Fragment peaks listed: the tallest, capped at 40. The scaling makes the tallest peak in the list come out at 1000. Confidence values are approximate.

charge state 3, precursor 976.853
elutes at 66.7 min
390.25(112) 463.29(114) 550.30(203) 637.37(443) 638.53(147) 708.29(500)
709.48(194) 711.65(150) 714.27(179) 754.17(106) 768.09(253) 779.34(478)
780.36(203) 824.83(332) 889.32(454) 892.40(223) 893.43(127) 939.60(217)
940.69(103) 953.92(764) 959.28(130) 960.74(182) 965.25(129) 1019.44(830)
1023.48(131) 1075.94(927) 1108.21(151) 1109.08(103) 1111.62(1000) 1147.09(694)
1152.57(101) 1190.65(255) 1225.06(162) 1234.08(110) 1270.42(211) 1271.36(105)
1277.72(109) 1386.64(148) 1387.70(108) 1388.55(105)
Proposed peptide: [+229.1629]-C[+57.0215]PARPPPSGSQGLLEEMLAASSSK[+229.1629]
Confidence in the match: 99%
Modified residues: a TMT 6/10/11-plex tag on the N-terminus, carbamidomethylation on C1 and a TMT 6/10/11-plex tag on K24
Elemental formula: C119[13C]8H212N32[15N]2O40S2
Calculated monoisotopic mass: 2927.5251 Da
Bond coverage: 13 of 23
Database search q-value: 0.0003
From protein: 182 kDa tankyrase-1-binding protein (TNKS1BP1, Q9C0C2)
Residues: 1443-1466
Species: Homo sapiens
Peaks accounted for:
390.25 y6++ or b1
463.29 y2
550.30 y3
637.37 y4
638.53 y4 13C
708.29 y5
709.48 y5 13C
711.65 b12++
714.27 b4
754.17 y12++
768.09 b13++
779.34 y6
780.36 y6 13C
824.83 b14++
889.32 b15++
892.40 y7
893.43 y7 13C
953.92 b16++
1019.44 b17++
1023.48 y8
1075.94 b18++
1108.21 y20++
1152.57 y9
1225.06 b22-NH3++ or b22-H2O++
1234.08 b22++
1270.42 y23++

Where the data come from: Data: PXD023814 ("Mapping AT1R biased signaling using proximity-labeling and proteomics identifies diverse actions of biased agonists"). The biological material was derived from Homo sapiens. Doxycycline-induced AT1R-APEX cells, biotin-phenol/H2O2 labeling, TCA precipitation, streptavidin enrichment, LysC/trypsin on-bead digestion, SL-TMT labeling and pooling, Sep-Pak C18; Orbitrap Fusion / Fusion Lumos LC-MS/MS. Conditions of this sample: material: cells (streptavidin-enriched proximity-labeled proteins); genotype: doxycycline-inducible AT1R-APEX overexpression; extract: biotin-streptavidin enrichment; method: TMT multiplexed labeling, Orbitrap. Enzyme: trypsin. The data were collected using CID fragmentation. Fragment m/z values are accurate only to about 0.5.